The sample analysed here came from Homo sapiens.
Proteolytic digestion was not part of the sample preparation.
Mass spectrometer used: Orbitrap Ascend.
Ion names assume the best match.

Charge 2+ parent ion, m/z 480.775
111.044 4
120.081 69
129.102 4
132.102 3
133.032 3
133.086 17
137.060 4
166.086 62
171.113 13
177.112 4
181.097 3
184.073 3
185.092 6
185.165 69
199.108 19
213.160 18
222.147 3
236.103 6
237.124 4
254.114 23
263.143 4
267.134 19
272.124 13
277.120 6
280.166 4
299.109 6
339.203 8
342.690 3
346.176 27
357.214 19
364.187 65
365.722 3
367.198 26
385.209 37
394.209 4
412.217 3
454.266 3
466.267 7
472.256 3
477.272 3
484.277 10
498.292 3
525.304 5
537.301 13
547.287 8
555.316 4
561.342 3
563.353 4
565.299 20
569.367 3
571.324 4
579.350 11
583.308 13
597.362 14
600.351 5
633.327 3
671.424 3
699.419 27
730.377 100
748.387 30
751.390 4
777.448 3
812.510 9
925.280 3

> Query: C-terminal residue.
F, that is, phenylalanine.

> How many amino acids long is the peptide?
It has 9 residues.

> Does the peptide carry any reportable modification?
No modification to report.

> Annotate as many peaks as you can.
166.086 → y1
267.134 → y2
364.187 → y3
477.272 → y4
748.387 → y7
213.160 → b2
484.277 → b5
597.362 → b6
346.176 → y3-H2O
633.327 → y6-H2O
730.377 → y7-H2O
466.267 → b5-H2O
579.350 → b6-H2O
777.448 → b8-H2O
185.165 → a2
569.367 → a6
472.256 → parent-NH3 2+
171.113 → internal-PT-CO
181.097 → internal-PT-H2O
185.092 → internal-PS
199.108 → internal-PT
254.114 → internal-PSS-H2O
272.124 → internal-PSS
385.209 → internal-LPSS
583.308 → internal-PSSLPT
120.081 → Imm-F

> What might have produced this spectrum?
VLPSSLPTF
ID confidence: 0.99

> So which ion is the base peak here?
m/z 730.377 is identified as y7-H2O, representing the last 7 residues (PSSLPTF), charge 1+ after loss of water.

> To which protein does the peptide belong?
Mucin-5B (MUC5B, Q9HC84), residues 4908 to 4916.